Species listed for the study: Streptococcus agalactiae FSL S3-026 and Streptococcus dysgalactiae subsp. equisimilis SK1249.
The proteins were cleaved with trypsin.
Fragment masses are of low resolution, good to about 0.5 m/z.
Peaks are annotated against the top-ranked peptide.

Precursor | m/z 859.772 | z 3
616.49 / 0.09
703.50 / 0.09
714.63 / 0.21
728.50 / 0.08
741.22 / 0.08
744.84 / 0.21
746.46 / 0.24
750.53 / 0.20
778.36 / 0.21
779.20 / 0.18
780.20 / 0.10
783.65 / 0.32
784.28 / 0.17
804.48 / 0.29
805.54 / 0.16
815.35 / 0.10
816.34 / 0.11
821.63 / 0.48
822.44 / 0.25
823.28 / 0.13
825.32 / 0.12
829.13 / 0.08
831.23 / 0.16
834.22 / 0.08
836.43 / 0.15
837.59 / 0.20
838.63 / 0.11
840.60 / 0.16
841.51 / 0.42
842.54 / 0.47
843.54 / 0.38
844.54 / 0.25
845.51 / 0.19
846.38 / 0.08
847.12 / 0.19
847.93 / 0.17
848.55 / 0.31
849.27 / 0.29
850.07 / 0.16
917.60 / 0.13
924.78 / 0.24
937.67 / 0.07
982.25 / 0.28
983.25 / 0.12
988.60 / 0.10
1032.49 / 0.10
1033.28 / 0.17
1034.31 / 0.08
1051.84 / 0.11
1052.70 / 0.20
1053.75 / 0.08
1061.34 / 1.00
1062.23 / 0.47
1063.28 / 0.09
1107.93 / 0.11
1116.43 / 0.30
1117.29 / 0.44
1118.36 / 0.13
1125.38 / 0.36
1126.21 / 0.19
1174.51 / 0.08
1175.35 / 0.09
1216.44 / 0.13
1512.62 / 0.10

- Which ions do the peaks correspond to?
  - 703.50: y6
- 804.48: y7
- 917.60: y8
- 988.60: y9
- 714.63: y13^2
- 778.36: y14^2
- 924.78: y16^2
- 982.25: y17^2
- 1032.49: y18^2
- 1061.34: y19^2
- 1125.38: y20^2
- 1174.51: y21^2
- 783.65: y21^3
- 821.63: y22^3
- 831.23: b15^2
- 1216.44: b22^2
- 616.49: y5 or y11^2
- 805.54: y7+i

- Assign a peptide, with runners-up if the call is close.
  DNVQGTDYEKPVNEAITSVEKLK
Estimated probability: 0.99
Alternative assignments: nothing close

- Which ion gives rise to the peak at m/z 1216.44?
  That peak, m/z 1216.44, is b22^2: the first 22 residues (DNVQGTDYEKPVNEAITSVEKL), charge 2+.

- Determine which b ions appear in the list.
  b15 and b22.

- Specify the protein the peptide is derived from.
  Protein B (P09879, Streptococcus agalactiae), residues 37 to 59 (shared; other genes: 5).

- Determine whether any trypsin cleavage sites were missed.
  n = 1; after K21.